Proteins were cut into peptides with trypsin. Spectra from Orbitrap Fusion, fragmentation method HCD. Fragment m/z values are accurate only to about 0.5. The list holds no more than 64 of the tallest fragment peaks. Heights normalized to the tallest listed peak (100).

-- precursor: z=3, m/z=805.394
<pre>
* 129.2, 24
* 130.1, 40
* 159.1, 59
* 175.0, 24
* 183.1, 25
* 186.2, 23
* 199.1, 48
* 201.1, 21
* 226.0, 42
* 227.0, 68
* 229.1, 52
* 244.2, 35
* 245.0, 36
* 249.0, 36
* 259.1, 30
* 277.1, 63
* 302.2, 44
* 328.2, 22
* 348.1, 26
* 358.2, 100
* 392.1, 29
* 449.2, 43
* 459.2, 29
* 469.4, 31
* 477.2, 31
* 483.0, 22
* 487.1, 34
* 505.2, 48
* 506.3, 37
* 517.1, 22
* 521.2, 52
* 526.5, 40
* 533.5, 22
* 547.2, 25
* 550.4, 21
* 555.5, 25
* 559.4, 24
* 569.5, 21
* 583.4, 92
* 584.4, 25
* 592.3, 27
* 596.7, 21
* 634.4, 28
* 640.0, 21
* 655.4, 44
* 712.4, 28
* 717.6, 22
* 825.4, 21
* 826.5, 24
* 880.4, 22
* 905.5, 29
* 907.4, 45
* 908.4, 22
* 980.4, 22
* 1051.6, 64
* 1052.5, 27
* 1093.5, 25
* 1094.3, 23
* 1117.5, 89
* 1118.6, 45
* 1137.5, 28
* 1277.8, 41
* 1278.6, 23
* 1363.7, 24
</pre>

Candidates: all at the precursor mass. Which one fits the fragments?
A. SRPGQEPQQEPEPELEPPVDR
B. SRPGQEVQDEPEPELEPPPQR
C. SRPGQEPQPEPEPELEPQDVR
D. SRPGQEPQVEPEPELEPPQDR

Pick A, SRPGQEPQQEPEPELEPPVDR.

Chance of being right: 99%
Explained peaks: 583.4 y5 | 1051.6 y9 | 655.4 b6 | 1277.8 y11 | 526.5 b5 or y9^2 | 244.2 b2 | 1137.5 b10 | 712.4 y6 | 1052.5 y9 M+1 | 584.4 y5 M+1 | 1363.7 b12 | 1278.6 y11 M+1 | 880.4 b8 or y15^2 | 328.2 b6^2 | 825.4 y7 | 569.5 b10^2